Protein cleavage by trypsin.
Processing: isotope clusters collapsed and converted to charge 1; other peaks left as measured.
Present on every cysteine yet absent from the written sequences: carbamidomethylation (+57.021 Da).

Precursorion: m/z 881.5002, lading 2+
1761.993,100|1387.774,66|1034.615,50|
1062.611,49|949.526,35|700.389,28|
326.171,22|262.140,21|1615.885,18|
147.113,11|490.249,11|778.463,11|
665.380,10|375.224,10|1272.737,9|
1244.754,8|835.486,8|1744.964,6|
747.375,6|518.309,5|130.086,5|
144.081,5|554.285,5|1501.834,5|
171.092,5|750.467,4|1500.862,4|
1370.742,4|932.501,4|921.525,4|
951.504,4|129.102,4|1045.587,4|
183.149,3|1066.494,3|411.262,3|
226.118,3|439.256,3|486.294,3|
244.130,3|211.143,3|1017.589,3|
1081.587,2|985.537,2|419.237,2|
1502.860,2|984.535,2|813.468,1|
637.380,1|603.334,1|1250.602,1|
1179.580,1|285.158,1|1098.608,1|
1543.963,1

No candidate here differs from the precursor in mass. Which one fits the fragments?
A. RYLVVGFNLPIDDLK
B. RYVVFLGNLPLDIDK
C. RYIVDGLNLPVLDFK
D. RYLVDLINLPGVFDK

Answer: B

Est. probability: 0.99
Ion assignments:
y1-H2O 129.102
y1-NH3 130.086
y1 147.113
internal-LP-CO 183.149
internal-LP 211.143
y2-H2O 244.130
y2 262.140
internal-LGN 285.158
internal-PLD 326.171
y3 375.224
b3 419.237
internal-LPLD 439.256
y4 490.249
b4 518.309
internal-PLDID 554.285
y5 603.334
a5 637.380
b5 665.380
y6 700.389
a6 750.467
b6 778.463
y7 813.468
b7 835.486
a8 921.525
b8-NH3 932.501
b8 949.526
y9 984.535
a9 1034.615
b9-NH3 1045.587
b9 1062.611
a11 1244.754
b11 1272.737
b12-NH3 1370.742
b12 1387.774
b13 1500.862
b14 1615.885
prec 1761.993